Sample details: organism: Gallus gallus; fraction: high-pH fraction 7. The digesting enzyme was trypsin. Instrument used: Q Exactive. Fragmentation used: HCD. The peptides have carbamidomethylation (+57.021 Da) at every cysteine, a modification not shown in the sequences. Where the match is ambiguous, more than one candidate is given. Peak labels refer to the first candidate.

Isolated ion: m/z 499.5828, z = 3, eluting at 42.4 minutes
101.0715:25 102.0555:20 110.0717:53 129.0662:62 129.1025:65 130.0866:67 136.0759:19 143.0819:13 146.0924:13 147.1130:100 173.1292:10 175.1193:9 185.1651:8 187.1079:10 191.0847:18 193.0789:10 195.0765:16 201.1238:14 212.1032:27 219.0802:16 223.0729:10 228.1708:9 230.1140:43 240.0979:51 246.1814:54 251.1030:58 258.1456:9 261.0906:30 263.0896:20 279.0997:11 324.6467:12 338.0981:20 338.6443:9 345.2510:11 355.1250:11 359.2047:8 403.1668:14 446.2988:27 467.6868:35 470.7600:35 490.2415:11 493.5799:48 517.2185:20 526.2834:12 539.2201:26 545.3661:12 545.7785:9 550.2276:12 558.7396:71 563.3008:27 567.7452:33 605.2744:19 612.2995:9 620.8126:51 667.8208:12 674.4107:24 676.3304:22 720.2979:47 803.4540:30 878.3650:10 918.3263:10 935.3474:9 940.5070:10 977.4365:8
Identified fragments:
147.1130	y1
130.0866	y1-NH3
129.1025	y1-H2O
246.1814	y2
110.0717	immonium H
240.0979	b2-NH3
620.8126	y11 2+
493.5799	precursor-H2O 3+
467.6868	b8-H2O 2+
470.7600	y8 2+
567.7452	b10-H2O 2+
803.4540	y7
563.3008	y10 2+
446.2988	y4
539.2201	b5-H2O
101.0715	a1
674.4107	y6
676.3304	y12-NH3 2+
517.2185	b9-H2O 2+
102.0555	immonium E
201.1238	internal-VT
403.1668	b7-H2O 2+
545.3661	y5
345.2510	y3
355.1250	b3-NH3
173.1292	y3 2+
940.5070	y8
228.1708	y2-H2O
338.6443	b6-H2O 2+
612.2995	y11-NH3 2+
935.3474	b8-NH3
Best hit: QQDGQHEEVTVVK 99%
PTMs: none
Molecular formula: C62H101N19O24
Monoisotopic mass: 1495.7267 Da
Error: -0.1 ppm
Bond coverage: 10 of 12
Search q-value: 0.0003
Taxon: Gallus gallus
Precursor neutral mass: 1495.727 Da
Order taken from the database: G4-Q5